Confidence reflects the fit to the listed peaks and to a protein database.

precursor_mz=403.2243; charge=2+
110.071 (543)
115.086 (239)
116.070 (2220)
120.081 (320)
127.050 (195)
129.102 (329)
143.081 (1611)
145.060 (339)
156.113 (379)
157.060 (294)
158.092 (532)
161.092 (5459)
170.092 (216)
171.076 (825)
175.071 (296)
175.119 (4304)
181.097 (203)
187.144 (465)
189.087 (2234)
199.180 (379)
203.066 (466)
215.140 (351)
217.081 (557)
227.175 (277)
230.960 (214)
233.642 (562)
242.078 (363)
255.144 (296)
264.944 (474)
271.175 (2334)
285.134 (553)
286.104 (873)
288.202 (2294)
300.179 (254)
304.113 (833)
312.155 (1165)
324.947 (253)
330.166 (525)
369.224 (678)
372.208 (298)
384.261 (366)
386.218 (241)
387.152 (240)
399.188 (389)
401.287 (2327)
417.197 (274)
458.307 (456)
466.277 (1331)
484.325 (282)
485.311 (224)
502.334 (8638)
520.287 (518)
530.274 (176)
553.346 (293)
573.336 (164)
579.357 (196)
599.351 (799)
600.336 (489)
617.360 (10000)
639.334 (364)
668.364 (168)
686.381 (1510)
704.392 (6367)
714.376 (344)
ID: TSDTIIR
Chance of being right: 0.50
Runners-up: TSDTLLR (prob. 0.50)
The sequence fits with Ile and with Leu.
Assigned peaks for the first candidate: y1-17 at 158.092; a2 at 161.092; b2-18 at 171.076; internal SD-28 at 175.071; y1 at 175.119; internal TI-28 at 187.144; b2 at 189.087; internal II-28 at 199.180; internal SD at 203.066; internal TI at 215.140; internal DT at 217.081; internal II at 227.175; y2-17 at 271.175; b3-18 at 286.104; y2 at 288.202; y5-18^2+ at 300.179; b3 at 304.113; internal DTI-18 at 312.155; internal DTI at 330.166; y3-17 at 384.261; b4-18 at 387.152; y3 at 401.287; internal SDTI at 417.197; y4-18 at 484.325; y4-17 at 485.311; y4 at 502.334; y5-18 at 599.351; y5-17 at 600.336; y5 at 617.360; y6-18 at 686.381; y6 at 704.392

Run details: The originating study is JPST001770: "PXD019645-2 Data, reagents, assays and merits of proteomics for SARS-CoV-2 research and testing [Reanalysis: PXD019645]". Enzymatic digestion was performed using trypsin. What were the spectra measured on? Orbitrap Fusion Lumos.